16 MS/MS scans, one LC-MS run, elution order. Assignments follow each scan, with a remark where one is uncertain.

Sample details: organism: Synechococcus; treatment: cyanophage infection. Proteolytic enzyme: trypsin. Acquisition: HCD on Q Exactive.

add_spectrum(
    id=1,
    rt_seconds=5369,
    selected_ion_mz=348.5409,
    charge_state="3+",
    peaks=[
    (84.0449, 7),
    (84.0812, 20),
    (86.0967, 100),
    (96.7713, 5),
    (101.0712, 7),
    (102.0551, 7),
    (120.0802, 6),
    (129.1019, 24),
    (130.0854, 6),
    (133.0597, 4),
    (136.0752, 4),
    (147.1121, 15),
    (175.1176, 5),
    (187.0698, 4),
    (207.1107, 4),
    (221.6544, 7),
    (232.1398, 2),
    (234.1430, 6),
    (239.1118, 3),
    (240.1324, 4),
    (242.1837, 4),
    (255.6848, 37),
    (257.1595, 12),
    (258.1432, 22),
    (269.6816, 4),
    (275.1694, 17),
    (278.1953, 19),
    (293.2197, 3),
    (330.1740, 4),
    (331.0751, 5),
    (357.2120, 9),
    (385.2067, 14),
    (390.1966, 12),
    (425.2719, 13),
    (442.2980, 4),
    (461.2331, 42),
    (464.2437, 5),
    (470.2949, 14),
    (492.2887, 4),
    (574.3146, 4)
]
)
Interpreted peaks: 147.1121 y1 | 275.1694 y2 | 390.1966 y3 | 461.2331 y4 | 574.3146 y5 | 242.1837 b2 | 357.2120 b3 | 470.2949 b4 | 129.1019 y1-H2O | 130.0854 y1-NH3 | 257.1595 y2-H2O | 258.1432 y2-NH3 | 442.2980 a4 | 187.0698 internal AN(+0.98) | 84.0449 imm(Q-NH3) | 84.0812 imm(K-NH3) | 86.0967 imm(L/I) | 101.0712 imm(Q)
ID: LKDLLAN(+0.98)QK
ID confidence: 0.99
Lower-ranked matches: nothing close
Calculated mass: 1042.6023 Da | Backbone bonds with an ion: 7 of 8 | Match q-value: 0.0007 | Neutral mass: 1042.601 Da

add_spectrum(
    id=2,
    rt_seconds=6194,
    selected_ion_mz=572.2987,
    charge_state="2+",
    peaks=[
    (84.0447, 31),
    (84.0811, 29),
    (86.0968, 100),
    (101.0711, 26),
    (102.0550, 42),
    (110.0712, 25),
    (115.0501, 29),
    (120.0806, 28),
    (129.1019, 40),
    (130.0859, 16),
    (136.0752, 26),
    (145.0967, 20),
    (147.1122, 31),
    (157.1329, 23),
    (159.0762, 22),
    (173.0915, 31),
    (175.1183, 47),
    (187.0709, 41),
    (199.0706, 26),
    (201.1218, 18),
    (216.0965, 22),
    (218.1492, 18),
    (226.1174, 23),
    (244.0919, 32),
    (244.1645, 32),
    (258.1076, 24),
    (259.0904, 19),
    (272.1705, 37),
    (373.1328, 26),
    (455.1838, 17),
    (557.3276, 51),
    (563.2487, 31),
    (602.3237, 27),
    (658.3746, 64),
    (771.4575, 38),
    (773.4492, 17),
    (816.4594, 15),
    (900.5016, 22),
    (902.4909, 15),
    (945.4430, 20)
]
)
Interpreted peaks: 147.1122 y1 | 218.1492 y2 | 557.3276 y5 | 658.3746 y6 | 771.4575 y7 | 900.5016 y8 | 115.0501 b2 | 244.0919 b3 | 373.1328 b4 | 129.1019 y1-H2O | 130.0859 y1-NH3 | 201.1218 y2-NH3 | 216.0965 a3 | 84.0447 imm(E-H2O) | 84.0811 imm(K-NH3) | 86.0968 imm(L/I) | 102.0550 imm(E)
ID: GGEEITPEIAK
ID confidence: 0.99
Lower-ranked matches: nothing close
Calculated mass: 1142.5819 Da | Backbone bonds with an ion: 7 of 10 | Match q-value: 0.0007 | Neutral mass: 1142.583 Da

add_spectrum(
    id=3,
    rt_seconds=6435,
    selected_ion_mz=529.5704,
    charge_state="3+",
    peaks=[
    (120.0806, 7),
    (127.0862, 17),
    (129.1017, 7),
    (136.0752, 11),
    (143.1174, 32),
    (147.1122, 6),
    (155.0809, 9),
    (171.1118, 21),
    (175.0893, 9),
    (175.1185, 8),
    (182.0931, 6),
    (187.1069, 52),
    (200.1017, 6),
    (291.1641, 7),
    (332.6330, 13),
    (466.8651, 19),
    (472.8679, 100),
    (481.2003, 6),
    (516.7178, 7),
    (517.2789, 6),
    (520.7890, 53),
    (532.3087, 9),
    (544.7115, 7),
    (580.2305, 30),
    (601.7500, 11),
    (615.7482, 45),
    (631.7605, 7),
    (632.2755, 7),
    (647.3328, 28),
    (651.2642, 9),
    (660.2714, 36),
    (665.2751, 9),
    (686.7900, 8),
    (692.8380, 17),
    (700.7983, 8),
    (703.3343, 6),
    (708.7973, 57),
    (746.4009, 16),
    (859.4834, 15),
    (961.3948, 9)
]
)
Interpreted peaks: 187.1069 y2 | 961.3948 y10 | 472.8679 y15+++ | 171.1118 b2 | 143.1174 a2
ID: VAPGTEAPAEPEAAAPA plus a calcium ion in place of two protons (+37.947 Da), site not determined
ID confidence: 0.40
Lower-ranked matches: nothing close
Neutral mass: 1585.689 Da

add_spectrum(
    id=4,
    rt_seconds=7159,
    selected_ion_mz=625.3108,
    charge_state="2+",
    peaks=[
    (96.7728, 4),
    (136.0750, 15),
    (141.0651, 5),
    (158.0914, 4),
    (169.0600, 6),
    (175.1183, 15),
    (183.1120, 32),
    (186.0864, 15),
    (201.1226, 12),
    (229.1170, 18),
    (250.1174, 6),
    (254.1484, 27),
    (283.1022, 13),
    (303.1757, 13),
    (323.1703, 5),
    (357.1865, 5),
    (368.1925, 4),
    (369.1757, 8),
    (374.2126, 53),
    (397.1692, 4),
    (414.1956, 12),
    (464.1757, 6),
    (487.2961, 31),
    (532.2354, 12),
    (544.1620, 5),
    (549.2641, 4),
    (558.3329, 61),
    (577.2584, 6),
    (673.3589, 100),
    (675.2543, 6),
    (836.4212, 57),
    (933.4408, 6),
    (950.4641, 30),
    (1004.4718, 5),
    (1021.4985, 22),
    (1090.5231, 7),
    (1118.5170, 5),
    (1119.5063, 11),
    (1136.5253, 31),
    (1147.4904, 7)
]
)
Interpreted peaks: 175.1183 y1 | 303.1757 y2 | 374.2126 y3 | 487.2961 y4 | 558.3329 y5 | 673.3589 y6 | 836.4212 y7 | 950.4641 y8 | 1021.4985 y9 | 1136.5253 y10 | 229.1170 b2 | 414.1956 b4 | 577.2584 b5 | 158.0914 y1-NH3 | 357.1865 y3-NH3 | 933.4408 y8-NH3 | 1004.4718 y9-NH3 | 1118.5170 y10-H2O | 1119.5063 y10-NH3 | 397.1692 b4-NH3 | 675.2543 b6-NH3 | 201.1226 a2 | 549.2641 a5 | 186.0864 internal AN | 464.1757 internal S(+27.99)ANY | 136.0750 imm(Y)
ID: LS(+27.99)ANYDAIAQR
ID confidence: 0.85
Lower-ranked matches: nothing close
Calculated mass: 1248.6099 Da | Backbone bonds with an ion: 10 of 10 | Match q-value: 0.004 | Neutral mass: 1248.607 Da

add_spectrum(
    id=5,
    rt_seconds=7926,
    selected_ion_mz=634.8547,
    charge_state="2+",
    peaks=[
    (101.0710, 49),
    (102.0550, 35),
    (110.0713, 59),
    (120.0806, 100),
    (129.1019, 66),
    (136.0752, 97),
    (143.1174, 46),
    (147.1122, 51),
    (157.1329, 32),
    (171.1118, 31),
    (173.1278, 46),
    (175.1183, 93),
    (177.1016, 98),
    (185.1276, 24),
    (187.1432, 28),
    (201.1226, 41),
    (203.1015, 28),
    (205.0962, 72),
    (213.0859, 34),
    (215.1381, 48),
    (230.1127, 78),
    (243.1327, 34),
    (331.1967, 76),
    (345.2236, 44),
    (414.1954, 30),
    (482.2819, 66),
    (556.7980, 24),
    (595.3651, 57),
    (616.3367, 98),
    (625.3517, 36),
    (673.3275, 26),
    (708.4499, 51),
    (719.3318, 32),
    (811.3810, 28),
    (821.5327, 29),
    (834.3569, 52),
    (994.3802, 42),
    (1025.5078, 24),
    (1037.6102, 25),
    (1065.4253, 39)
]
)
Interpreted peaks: 175.1183 y1 | 345.2236 y3 | 482.2819 y4 | 595.3651 y5 | 708.4499 y6 | 821.5327 y7 | 1037.6102 y9 | 213.0859 b2-H2O | 102.0550 a1 | 203.1015 a2 | 625.3517 precursor-H2O++ | 110.0713 imm(H)
ID: ETSELLIHGIR via the M+1 peak
ID confidence: 0.99
Lower-ranked matches: nothing close
Calculated mass: 1266.6932 Da | Backbone bonds with an ion: 7 of 10 | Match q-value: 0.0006 | Neutral mass: 1267.695 Da (M+1 peak)

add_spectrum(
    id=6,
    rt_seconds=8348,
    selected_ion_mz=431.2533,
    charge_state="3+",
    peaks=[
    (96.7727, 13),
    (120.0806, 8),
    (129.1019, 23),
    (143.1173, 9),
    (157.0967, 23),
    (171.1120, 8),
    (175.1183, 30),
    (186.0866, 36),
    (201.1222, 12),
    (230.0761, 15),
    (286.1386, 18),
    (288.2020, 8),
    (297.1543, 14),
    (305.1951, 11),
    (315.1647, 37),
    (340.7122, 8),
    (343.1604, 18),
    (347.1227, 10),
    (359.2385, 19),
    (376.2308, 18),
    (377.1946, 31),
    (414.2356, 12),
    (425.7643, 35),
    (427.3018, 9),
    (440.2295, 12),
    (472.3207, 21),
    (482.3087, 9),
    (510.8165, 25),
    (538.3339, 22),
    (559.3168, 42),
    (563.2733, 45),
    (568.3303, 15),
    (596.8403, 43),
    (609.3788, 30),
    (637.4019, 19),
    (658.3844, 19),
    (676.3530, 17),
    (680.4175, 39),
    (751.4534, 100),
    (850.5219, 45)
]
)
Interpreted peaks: 175.1183 y1 | 359.2385 y3 | 472.3207 y4 | 609.3788 y5 | 305.1951 y5++ | 680.4175 y6 | 340.7122 y6++ | 751.4534 y7 | 376.2308 y7++ | 850.5219 y8 | 425.7643 y8++ | 482.3087 y9++ | 510.8165 y10++ | 568.3303 y11++ | 596.8403 y12++ | 157.0967 b2 | 559.3168 b12++ | 129.1019 a2 | 143.1173 internal GL-CO | 171.1120 internal GL | 230.0761 internal GDG | 286.1386 internal DGL | 343.1604 internal GDGL
ID: VGDGLVAAHIIAR
ID confidence: 0.99
Lower-ranked matches: nothing close
Calculated mass: 1290.7408 Da | Backbone bonds with an ion: 11 of 12 | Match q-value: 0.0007 | Neutral mass: 1290.738 Da

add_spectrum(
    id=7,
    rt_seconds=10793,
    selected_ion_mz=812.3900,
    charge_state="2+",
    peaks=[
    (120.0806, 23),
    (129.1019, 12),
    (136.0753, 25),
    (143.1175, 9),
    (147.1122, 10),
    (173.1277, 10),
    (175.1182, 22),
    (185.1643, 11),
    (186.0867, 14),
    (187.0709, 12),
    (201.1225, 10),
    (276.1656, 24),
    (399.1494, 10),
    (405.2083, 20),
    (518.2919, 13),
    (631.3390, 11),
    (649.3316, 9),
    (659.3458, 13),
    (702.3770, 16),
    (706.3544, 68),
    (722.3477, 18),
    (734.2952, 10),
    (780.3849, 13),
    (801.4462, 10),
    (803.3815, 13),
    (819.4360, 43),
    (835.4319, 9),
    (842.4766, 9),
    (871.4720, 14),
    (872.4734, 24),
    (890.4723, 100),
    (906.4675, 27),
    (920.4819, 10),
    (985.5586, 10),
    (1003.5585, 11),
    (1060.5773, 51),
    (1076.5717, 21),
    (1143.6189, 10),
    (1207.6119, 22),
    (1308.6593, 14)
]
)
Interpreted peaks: 175.1182 y1 | 276.1656 y2 | 405.2083 y3 | 518.2919 y4 | 649.3316 y5 | 706.3544 y6 | 819.4360 y7 | 890.4723 y8 | 1003.5585 y9 | 1060.5773 y10 | 1207.6119 y11 | 1308.6593 y12 | 187.0709 b2 | 734.2952 b7 | 1143.6189 y11-CH4SO | 399.1494 b4-H2O | 780.3849 precursor-CH4SO++ | 803.3815 precursor-H2O++
ID: AN(+0.98)ETM(+15.99)GIALGMIETR
ID confidence: 0.95
Lower-ranked matches: nothing close
Calculated mass: 1622.7644 Da | Backbone bonds with an ion: 13 of 14 | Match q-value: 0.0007 | Neutral mass: 1622.765 Da

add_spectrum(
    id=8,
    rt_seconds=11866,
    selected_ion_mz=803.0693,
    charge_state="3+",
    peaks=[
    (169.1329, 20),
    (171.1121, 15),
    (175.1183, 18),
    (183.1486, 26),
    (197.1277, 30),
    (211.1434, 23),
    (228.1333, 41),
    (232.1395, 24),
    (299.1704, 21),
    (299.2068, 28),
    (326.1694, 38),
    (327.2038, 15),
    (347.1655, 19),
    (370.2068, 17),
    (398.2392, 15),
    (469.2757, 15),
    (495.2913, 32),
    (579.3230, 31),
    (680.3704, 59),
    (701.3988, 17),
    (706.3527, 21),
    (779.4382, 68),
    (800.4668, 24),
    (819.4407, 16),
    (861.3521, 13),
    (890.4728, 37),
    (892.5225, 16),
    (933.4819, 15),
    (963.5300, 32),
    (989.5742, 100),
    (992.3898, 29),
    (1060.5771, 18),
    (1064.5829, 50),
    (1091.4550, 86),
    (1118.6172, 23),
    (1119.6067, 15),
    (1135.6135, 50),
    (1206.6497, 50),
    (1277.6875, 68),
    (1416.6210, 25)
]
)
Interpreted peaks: 175.1183 y1 | 579.3230 y5 | 680.3704 y6 | 779.4382 y7 | 892.5225 y8 | 989.5742 y9 | 495.2913 y9++ | 1118.6172 y10 | 861.3521 b7 | 992.3898 b8 | 1091.4550 b9 | 1416.6210 b12 | 326.1694 internal PVE
ID: YC(+57.02)TIDHAMVPVEPIVTGAYLR via the M+2 peak
ID confidence: 0.99
Lower-ranked matches: nothing close
Calculated mass: 2404.1919 Da | Backbone bonds with an ion: 10 of 20 | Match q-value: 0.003 | Neutral mass: 2406.186 Da (M+2 peak)

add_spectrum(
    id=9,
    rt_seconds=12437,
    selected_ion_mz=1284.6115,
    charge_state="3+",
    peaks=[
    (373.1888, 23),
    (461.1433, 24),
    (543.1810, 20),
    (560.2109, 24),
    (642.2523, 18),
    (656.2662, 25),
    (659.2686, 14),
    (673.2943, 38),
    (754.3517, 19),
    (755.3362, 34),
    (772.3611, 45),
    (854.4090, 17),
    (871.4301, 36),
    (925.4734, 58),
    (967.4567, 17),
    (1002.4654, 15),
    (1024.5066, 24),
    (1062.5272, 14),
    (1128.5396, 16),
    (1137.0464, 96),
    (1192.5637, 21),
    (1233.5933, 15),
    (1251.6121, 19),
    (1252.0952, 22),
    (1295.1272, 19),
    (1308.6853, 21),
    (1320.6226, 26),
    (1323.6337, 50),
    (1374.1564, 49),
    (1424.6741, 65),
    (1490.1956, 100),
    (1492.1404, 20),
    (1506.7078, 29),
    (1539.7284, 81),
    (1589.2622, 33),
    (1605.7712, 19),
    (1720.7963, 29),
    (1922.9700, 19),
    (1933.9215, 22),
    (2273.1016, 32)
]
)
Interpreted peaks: 925.4734 y8 | 1062.5272 y9 | 1233.5933 y11 | 1320.6226 y12 | 1506.7078 y13 | 1605.7712 y14 | 1720.7963 y15 | 1933.9215 y17 | 967.4567 y17++ | 2273.1016 y20 | 1137.0464 y20++ | 1251.6121 y22++ | 1295.1272 y23++ | 1323.6337 y24++ | 1374.1564 y25++ | 1424.6741 y26++ | 1490.1956 y27++ | 1539.7284 y28++ | 1589.2622 y29++ | 373.1888 b3 | 673.2943 b6 | 772.3611 b7 | 871.4301 b8 | 1002.4654 b9 | 1128.5396 y20-NH3++ | 1192.5637 y21-NH3++ | 656.2662 b6-NH3 | 754.3517 b7-H2O | 755.3362 b7-NH3 | 854.4090 b8-NH3 | 461.1433 internal C(+57.02)NGE
ID: VIC(+57.02)NGEVVMTTGSTQPEINVDVWSGNHPFFTGTQK via the M+2 peak
ID confidence: 0.99
Lower-ranked matches: nothing close
Calculated mass: 3848.8138 Da | Backbone bonds with an ion: 18 of 34 | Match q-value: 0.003 | Neutral mass: 3850.813 Da (M+2 peak)

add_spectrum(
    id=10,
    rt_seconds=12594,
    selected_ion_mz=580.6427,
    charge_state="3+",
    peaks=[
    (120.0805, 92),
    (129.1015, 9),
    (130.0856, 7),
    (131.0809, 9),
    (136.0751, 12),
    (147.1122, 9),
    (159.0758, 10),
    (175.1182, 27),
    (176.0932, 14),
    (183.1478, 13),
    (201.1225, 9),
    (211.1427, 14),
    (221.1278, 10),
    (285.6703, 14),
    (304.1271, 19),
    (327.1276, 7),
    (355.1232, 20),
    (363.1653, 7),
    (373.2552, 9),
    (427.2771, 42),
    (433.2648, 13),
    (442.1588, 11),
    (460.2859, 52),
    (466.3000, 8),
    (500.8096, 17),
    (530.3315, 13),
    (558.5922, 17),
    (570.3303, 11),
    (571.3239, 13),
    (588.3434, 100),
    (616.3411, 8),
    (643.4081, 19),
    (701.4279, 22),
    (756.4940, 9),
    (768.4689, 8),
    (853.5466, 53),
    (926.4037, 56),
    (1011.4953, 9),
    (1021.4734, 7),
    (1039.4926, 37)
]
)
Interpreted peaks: 175.1182 y1 | 373.2552 y3 | 460.2859 y4 | 588.3434 y5 | 701.4279 y6 | 211.1427 b2 | 926.4037 b9 | 1039.4926 b10 | 570.3303 y5-H2O | 571.3239 y5-NH3 | 285.6703 y5-H2O++ | 1021.4734 b10-H2O | 183.1478 a2 | 1011.4953 a10
ID: LPLGEEGDDLIQSVVR
ID confidence: 0.90
Lower-ranked matches: nothing close
Calculated mass: 1738.9101 Da | Backbone bonds with an ion: 7 of 15 | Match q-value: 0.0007 | Neutral mass: 1738.906 Da

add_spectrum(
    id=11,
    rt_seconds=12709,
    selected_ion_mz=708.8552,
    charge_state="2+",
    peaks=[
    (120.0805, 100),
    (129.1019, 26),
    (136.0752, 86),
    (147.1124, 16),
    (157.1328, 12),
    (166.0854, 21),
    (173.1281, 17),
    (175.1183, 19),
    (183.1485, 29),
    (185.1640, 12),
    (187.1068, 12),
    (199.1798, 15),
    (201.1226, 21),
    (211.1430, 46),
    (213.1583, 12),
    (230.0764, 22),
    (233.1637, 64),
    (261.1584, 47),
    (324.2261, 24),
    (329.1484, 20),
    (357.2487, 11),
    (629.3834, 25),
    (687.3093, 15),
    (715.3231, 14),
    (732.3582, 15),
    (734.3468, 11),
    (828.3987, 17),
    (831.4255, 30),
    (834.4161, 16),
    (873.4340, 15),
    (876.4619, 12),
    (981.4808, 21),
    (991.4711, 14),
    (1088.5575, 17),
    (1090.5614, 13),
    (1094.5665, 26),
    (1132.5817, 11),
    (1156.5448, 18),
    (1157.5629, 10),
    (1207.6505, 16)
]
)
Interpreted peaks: 166.0854 y1 | 329.1484 y2 | 1156.5448 y9 | 261.1584 b2 | 732.3582 b6 | 1088.5575 b9 | 715.3231 b6-NH3 | 233.1637 a2 | 230.0764 internal ND | 120.0805 imm(F) | 136.0752 imm(Y)
ID: FLLDENDKIYF
ID confidence: 0.60
Lower-ranked matches: nothing close
Neutral mass: 1415.696 Da

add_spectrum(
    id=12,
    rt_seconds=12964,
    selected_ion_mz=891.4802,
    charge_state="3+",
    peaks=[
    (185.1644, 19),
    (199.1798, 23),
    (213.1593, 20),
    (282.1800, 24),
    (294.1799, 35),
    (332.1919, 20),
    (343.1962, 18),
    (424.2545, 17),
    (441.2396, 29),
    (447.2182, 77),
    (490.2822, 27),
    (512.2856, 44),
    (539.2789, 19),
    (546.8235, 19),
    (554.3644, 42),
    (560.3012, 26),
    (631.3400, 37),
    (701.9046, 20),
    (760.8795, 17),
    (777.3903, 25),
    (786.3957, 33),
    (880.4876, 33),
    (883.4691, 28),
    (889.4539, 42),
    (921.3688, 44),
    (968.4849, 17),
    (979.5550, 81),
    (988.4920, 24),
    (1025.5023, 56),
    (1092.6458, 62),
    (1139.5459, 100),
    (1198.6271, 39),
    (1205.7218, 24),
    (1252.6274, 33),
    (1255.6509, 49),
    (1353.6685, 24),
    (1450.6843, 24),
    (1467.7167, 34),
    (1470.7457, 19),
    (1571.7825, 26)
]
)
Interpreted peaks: 294.1799 y2 | 512.2856 y4 | 968.4849 y8 | 1025.5023 y9 | 1139.5459 y10 | 1252.6274 y11 | 1353.6685 y12 | 1467.7167 y13 | 554.3644 b5 | 880.4876 b9 | 979.5550 b10 | 490.2822 b10++ | 1092.6458 b11 | 546.8235 b11++ | 1205.7218 b12 | 1450.6843 y13-NH3 | 282.1800 b2-NH3 | 424.2545 b4-NH3 | 701.9046 b14-H2O++ | 185.1644 internal VI-CO | 213.1593 internal VI | 539.2789 internal PDGGVI
ID: IK(+57.02)AALPDGGVIINTLNGDQNVAFFK
ID confidence: 0.60
Lower-ranked matches: (+57.02)-IKAALPDGGVIINTLNGDQNVAFFK (0.10)
The fragments leave the site open.
Neutral mass: 2671.419 Da

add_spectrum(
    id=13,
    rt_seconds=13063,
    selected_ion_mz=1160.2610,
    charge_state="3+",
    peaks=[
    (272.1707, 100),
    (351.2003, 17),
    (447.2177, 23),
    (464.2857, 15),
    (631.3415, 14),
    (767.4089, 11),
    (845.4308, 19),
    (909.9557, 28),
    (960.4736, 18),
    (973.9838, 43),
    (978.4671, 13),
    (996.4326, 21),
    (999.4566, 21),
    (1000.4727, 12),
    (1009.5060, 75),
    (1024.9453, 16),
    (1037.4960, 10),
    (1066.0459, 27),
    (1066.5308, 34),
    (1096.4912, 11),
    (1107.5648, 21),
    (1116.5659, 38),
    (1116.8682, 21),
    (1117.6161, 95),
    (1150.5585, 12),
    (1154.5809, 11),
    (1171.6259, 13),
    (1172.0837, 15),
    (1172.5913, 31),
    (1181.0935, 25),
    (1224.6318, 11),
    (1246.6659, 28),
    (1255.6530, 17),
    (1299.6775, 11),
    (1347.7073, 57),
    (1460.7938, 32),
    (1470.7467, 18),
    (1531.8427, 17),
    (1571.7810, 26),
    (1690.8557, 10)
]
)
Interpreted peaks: 351.2003 y3 | 464.2857 y4 | 1117.6161 y10 | 1246.6659 y11 | 1347.7073 y12 | 1460.7938 y13 | 1531.8427 y14 | 1171.6259 b11 | 1299.6775 b12 | 845.4308 b16++ | 909.9557 b17++ | 973.9838 b18++ | 1009.5060 b19++ | 1066.0459 b20++ | 1116.5659 b21++ | 1181.0935 b22++ | 1154.5809 b11-NH3 | 1107.5648 b21-H2O++ | 1172.0837 b22-H2O++ | 1172.5913 b22-NH3++
ID: VILAESQGHHVQFSGVEQALTEPDTNLLLFGK via the M+1 peak
ID confidence: 0.90
Lower-ranked matches: nothing close
Calculated mass: 3476.7940 Da | Backbone bonds with an ion: 11 of 31 | Neutral mass: 3477.761 Da (M+1 peak)

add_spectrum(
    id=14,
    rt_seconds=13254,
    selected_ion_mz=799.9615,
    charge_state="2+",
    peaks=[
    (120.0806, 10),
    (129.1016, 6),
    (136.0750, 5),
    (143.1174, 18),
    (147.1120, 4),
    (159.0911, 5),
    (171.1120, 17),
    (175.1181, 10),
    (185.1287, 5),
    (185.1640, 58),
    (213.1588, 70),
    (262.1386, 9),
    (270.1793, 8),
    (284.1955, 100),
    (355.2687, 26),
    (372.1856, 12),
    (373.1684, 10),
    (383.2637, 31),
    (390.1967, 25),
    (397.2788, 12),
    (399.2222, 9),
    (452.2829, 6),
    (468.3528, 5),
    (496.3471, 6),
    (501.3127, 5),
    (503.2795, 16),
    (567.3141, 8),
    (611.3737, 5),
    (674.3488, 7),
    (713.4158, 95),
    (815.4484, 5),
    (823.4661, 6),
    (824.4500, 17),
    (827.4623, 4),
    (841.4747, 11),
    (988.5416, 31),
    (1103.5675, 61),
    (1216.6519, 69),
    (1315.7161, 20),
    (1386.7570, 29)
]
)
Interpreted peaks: none
ID: no reliable match
Neutral mass: 1597.908 Da

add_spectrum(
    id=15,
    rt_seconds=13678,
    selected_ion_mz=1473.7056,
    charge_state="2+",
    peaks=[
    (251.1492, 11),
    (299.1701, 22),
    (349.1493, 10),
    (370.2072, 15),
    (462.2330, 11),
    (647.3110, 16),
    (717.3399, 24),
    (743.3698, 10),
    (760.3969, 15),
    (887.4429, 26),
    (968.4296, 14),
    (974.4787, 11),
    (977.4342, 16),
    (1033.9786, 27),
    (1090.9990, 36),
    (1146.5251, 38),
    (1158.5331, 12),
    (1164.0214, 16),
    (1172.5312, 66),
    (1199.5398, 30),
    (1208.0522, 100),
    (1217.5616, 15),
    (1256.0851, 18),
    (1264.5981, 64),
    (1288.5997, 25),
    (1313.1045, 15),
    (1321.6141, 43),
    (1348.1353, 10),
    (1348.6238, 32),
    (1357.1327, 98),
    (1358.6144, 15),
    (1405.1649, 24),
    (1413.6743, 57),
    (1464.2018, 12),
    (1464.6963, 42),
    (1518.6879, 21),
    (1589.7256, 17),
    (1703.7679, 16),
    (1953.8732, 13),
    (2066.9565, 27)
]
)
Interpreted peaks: 1348.1353 y26++ | 251.1492 b2 | 717.3399 b6 | 887.4429 b8 | 974.4787 b9 | 1146.5251 b11 | 1217.5616 b12 | 1288.5997 b13 | 1518.6879 b15 | 1589.7256 b16 | 1703.7679 b17 | 1953.8732 b19 | 977.4342 b19++ | 2066.9565 b20 | 1033.9786 b20++ | 1090.9990 b21++ | 1172.5312 b22++ | 1208.0522 b23++ | 1264.5981 b24++ | 1321.6141 b25++ | 1357.1327 b26++ | 1413.6743 b27++ | 968.4296 b19-H2O++ | 1164.0214 b22-NH3++ | 1256.0851 b24-NH3++ | 1313.1045 b25-NH3++ | 1348.6238 b26-NH3++ | 1405.1649 b27-NH3++ | 1464.2018 precursor-H2O++ | 1464.6963 precursor-NH3++ | 299.1701 internal AIN | 349.1493 internal NYA | 370.2072 internal AINA | 462.2330 internal INYA
ID: HIQSNHGLSGDAATEANSYINYAINALT via the M+1 peak
ID confidence: 0.99
Lower-ranked matches: nothing close
Calculated mass: 2944.3951 Da | Backbone bonds with an ion: 19 of 27 | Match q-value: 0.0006 | Neutral mass: 2945.397 Da (M+1 peak)

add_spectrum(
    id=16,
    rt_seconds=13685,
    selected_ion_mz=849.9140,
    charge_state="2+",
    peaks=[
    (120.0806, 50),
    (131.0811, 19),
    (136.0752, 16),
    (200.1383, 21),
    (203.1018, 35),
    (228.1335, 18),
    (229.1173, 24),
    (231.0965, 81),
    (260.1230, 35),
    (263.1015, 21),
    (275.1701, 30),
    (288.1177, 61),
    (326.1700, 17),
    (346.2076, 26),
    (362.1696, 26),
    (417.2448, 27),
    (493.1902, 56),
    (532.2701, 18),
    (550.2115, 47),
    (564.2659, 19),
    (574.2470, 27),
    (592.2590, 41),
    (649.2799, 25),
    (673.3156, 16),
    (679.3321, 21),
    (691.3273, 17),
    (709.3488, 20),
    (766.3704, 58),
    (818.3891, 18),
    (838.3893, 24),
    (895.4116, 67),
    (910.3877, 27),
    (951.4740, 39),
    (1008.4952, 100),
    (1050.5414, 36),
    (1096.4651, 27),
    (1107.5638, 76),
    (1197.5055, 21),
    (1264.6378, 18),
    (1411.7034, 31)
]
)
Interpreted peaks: none
ID: no peptide assigned
Neutral mass: 1697.813 Da